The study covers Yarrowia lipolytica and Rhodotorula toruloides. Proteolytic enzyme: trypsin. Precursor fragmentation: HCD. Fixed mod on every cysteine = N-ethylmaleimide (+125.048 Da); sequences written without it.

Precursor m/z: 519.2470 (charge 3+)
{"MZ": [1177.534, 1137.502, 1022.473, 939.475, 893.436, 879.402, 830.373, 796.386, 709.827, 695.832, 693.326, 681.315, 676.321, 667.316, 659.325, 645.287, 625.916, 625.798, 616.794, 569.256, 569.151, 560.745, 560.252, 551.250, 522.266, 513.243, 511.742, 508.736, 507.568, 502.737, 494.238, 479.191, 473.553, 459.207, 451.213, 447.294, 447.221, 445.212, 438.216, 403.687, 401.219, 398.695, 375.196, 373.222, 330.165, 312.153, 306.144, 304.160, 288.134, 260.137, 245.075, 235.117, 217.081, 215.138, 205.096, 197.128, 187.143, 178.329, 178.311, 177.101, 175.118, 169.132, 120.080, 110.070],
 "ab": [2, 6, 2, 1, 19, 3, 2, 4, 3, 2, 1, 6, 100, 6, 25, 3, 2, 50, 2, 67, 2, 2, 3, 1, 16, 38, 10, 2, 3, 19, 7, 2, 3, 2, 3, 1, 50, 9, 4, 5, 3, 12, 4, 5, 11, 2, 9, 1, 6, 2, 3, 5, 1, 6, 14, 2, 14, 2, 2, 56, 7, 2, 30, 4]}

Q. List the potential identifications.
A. GFTLDEPHHFAER
Conf.: firm

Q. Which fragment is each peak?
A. y1 at 175.118; y2 at 304.160; y3 at 375.196; y4 at 522.266; y5 at 659.325; y5^2 at 330.165; y6 at 796.386; y6^2 at 398.695; y7 at 893.436; y7^2 at 447.221; y8 at 1022.473; y8^2 at 511.742; y9 at 1137.502; y9^2 at 569.256; y10^2 at 625.798; y11^2 at 676.321; y11^3 at 451.213; b2 at 205.096; b3 at 306.144; y7-18^2 at 438.216; y8-18^2 at 502.737; y9-18^2 at 560.252; y9-17^2 at 560.745; y10-18^2 at 616.794; y11-18^2 at 667.316; b3-18 at 288.134; b4-18 at 401.219; b6-18 at 645.287; b8-18 at 879.402; b9-18^2 at 508.736; a2 at 177.101; prec-18^3 at 513.243; internal TL-28 at 187.143; internal TL-18 at 197.128; internal TL at 215.138; internal DE-28 at 217.081; internal PH at 235.117; internal DE at 245.075; internal TLDE at 459.207; immonium H at 110.070; immonium F at 120.080